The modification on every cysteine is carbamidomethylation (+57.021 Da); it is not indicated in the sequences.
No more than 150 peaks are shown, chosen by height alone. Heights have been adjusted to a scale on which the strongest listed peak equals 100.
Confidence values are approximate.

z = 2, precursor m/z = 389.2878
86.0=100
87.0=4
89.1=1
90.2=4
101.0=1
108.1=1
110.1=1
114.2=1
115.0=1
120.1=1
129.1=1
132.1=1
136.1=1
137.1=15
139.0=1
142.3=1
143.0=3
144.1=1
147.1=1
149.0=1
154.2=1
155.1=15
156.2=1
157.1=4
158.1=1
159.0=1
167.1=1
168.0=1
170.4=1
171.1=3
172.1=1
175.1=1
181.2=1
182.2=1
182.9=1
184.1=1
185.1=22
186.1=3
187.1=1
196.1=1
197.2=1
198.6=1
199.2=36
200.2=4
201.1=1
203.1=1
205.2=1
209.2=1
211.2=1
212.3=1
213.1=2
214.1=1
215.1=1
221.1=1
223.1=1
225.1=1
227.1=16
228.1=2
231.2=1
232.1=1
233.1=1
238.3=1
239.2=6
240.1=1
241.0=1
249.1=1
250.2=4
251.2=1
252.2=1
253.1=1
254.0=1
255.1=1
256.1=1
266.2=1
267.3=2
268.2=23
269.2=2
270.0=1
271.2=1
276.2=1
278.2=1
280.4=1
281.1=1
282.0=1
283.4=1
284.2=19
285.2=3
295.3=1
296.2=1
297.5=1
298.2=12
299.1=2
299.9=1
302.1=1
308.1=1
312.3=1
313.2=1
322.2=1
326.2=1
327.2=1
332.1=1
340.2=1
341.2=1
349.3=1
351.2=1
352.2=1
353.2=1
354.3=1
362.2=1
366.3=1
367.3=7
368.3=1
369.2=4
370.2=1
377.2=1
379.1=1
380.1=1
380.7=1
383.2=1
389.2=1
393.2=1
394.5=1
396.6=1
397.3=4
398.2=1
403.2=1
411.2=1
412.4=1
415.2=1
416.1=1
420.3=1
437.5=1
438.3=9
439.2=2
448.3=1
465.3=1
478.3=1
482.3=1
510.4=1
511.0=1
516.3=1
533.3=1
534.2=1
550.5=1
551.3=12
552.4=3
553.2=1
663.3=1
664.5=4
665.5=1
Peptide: LLLAVLK(+8)
Estimated confidence: confident
Other candidates: none close
PTMs: a heavy SILAC label on K7
Explained intensity: 39%
Bond coverage: 6 of 6
Stretches of unproven order: none
Fragment assignments: y1 (155.1), y2 (268.2), y3 (367.3), y4 (438.3), y5 (551.3), y6 (664.5), b2 (227.1), y1-H2O (137.1), y2-H2O (250.2), a2 (199.2), y3 iso1 (368.3), y4 iso1 (439.2), y5 iso1 (552.4), y6 iso1 (665.5)

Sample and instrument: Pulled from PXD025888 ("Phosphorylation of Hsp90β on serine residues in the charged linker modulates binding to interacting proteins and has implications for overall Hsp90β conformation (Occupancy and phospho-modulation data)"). Species: Homo sapiens. The instrument was Orbitrap Fusion. Expect fragment mass errors of up to 0.5 m/z.